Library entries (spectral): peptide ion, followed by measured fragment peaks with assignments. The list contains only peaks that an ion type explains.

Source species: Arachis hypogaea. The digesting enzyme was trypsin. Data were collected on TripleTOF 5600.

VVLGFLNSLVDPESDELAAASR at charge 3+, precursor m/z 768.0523
[
158.092	18 "y(1)-NH3"
171.151	47 "a(2)"
175.119	31 "y(1)"
199.139	16 "b(2)"
245.125	25 "y(2)-NH3"
262.154	16 "y(2)"
314.135	12 "int PES"
315.167	12 "y(3)-H2O"
318.185	43 "int LGF"
332.111	16 "int ESD"
333.185	19 "y(3)"
342.129	11 "int DPE"
369.254	11 "b(4)"
404.221	29 "y(4)"
429.156	23 "int DPES"
457.237	17 "y(5)-H2O"
475.260	100 "y(5)"
558.211	11 "int PESDE"
588.352	68 "y(6)"
699.402	18 "y(7)-H2O"
717.391	57 "y(7)"
812.470	11 "b(8)-H2O"
814.406	12 "y(8)-H2O"
830.477	15 "b(8)"
832.407	31 "y(8)"
902.432	12 "y(9)-NH3"
919.440	55 "y(9)"
1030.504	22 "y(10)-H2O"
1048.471	25 "y(10)"
1145.558	31 "y(11)"
1146.545	31 "y(11) isotope"
1260.579	12 "y(12)"
]
Confidence in the match: confident, 99%

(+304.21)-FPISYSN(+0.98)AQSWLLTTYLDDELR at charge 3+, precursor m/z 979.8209
[
136.076	15 "Y immonium"
158.094	7 "y(1)-NH3"
159.090	45 "W immonium"
175.117	18 "y(1)"
274.117	7 "int SW"
288.204	30 "y(2)"
305.212	13 "intact tag"
315.133	5 "int N(+0.98)AQ"
360.105	7 "int DDE"
402.162	6 "int SN(+0.98)AQ"
417.248	33 "y(3)"
424.290	15 "a(1)"
452.280	100 "b(1)"
532.265	22 "y(4)"
549.322	9 "b(2)"
634.433	7 "a(3)"
647.290	14 "y(5)"
662.404	19 "b(3)"
663.289	9 "int PISYSN(+0.98)"
731.440	13 "b(4)-H2O"
749.431	12 "b(4)"
760.389	15 "y(6)"
894.496	5 "b(5)-H2O"
912.483	11 "y(15)++"
912.526	8 "b(5)"
923.446	17 "y(7)"
981.522	5 "b(6)-H2O"
999.557	5 "b(6)"
1024.507	17 "y(8)"
1108.535	6 "y(9)-NH3"
1114.566	14 "b(7)"
1125.535	27 "y(9)"
1185.589	6 "b(8)"
1186.609	9 "y(20)-NH3++"
1220.622	6 "y(10)-H2O"
1238.619	15 "y(10)"
1239.605	6 "y(10) isotope"
1313.647	7 "b(9)"
1333.740	5 "y(11)-H2O"
1351.739	8 "y(11)"
1382.705	22 "b(10)-H2O"
1400.677	11 "b(10)"
1568.757	8 "b(11)-H2O"
]
Confidence in the match: confident, 98%

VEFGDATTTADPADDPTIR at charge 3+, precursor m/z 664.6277
[
175.115	26 "y(1)"
201.119	36 "a(2)"
229.122	44 "b(2)"
399.152	26 "int DPAD"
486.297	100 "y(4)"
548.231	8 "b(5)"
601.315	11 "y(5)"
716.344	26 "y(6)"
720.330	12 "b(7)"
787.412	31 "y(7)"
866.423	14 "y(8)-H2O"
882.410	10 "y(17)++"
884.441	38 "y(8)"
999.458	10 "y(9)"
]
Confidence in the match: confident, 99%

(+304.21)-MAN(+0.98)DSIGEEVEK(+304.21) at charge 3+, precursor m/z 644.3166
[
305.213	49 "intact tag"
396.235	14 "y(4)-NH3++"
436.254	52 "b(1)"
437.230	15 "y(9)+++"
451.318	100 "y(1)"
507.282	17 "b(2)"
562.335	15 "y(2)-H2O"
580.359	51 "y(2)"
622.311	22 "b(3)"
679.425	29 "y(3)"
719.331	10 "b(4)-H2O"
737.323	18 "b(4)"
796.378	13 "a(5)"
806.379	18 "b(5)-H2O"
807.361	10 "b(5)-NH3"
808.480	10 "y(4)"
824.382	29 "b(5)"
919.472	14 "b(6)-H2O"
937.481	14 "b(6)"
994.459	15 "b(7)"
1252.561	16 "b(9)"
]
Confidence in the match: confident, 99%